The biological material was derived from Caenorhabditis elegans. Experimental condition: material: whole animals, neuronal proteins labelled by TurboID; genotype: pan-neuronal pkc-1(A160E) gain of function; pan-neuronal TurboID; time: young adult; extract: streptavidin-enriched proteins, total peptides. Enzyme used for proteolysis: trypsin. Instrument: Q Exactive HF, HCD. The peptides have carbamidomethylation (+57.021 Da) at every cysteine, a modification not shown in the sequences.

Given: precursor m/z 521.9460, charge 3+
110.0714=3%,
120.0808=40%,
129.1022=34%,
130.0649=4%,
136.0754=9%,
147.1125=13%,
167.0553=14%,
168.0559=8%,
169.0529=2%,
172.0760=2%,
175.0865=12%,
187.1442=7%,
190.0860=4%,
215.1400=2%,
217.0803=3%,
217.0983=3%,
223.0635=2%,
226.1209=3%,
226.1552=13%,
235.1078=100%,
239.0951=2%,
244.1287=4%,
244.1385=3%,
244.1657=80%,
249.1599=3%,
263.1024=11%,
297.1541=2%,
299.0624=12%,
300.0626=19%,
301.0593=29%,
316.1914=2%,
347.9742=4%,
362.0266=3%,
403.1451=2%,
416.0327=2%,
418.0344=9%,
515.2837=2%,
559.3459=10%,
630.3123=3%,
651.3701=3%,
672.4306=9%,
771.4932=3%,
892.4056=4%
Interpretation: DFDTADKVLTTIPK - highly likely, 90%
PTMs: none; Elemental formula: C70H114N16O24; Error: -1.9 ppm; Backbone bonds with an ion: 6 of 13; From protein: Probable coatomer subunit beta' (copb-2, Q20168); Residues: 601-614; Organism: Caenorhabditis elegans
Peak assignments: 120.08 = F immonium | 129.10 = y1-H2O | 147.11 = y1 | 187.14 = internal LT-CO | 215.14 = internal LT | 217.08 = internal DT | 226.16 = y2-H2O | 235.11 = a2 | 244.13 = internal DK | 244.17 = y2 | 263.10 = b2 | 403.15 = internal DTAD | 559.35 = y5 | 651.37 = y12(2+) | 672.43 = y6 | 771.49 = y7 | 892.41 = b8